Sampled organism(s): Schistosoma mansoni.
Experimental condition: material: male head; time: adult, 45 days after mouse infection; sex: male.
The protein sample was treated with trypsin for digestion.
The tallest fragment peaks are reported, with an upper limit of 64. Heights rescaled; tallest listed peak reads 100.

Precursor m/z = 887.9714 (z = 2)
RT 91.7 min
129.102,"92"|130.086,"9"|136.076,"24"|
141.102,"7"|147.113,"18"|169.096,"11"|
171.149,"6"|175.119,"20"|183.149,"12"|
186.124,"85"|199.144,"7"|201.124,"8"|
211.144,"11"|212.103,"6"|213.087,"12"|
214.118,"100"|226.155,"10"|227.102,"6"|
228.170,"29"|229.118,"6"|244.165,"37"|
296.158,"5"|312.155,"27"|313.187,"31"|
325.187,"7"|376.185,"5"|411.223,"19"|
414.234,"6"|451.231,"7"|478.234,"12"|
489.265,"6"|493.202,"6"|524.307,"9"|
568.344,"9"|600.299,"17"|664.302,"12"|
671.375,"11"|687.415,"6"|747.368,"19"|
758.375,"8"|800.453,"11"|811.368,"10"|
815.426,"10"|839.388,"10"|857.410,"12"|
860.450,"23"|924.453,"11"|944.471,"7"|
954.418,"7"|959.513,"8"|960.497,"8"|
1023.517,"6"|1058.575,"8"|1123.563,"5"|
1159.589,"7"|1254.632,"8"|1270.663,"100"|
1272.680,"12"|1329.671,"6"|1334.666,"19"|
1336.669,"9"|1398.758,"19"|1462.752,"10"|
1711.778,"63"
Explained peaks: 129.102 (y1-H2O), 130.086 (y1-NH3), 147.113 (y1), 186.124 (a2), 214.118 (b2), 226.155 (y2-H2O), 244.165 (y2), 296.158 (b3-NH3), 312.155 (internal-PDV), 313.187 (b3), 411.223 (internal-PDVV), 414.234 (y4-CH4SO), 478.234 (y4), 524.307 (internal-PDVVL), 600.299 (y6-CH4SO), 664.302 (y6), 671.375 (internal-PDVVLF), 747.368 (y7-CH4SO), 811.368 (y7), 860.450 (y8-CH4SO), 924.453 (y8), 959.513 (y9-CH4SO), 1023.517 (y9), 1270.663 (y12-CH4SO), 1334.666 (y12), 1398.758 (y13-CH4SO), 1462.752 (y13)
Best hit: NVVKPDVVLFGESM(ox)PK
Probability: 0.99
Elemental formula: C80H131N19O24S
Calculated mass: 1773.9335 Da
Precursor mass error: -3.0 ppm
Matched intensity: 64%
Neutral mass: 1773.928 Da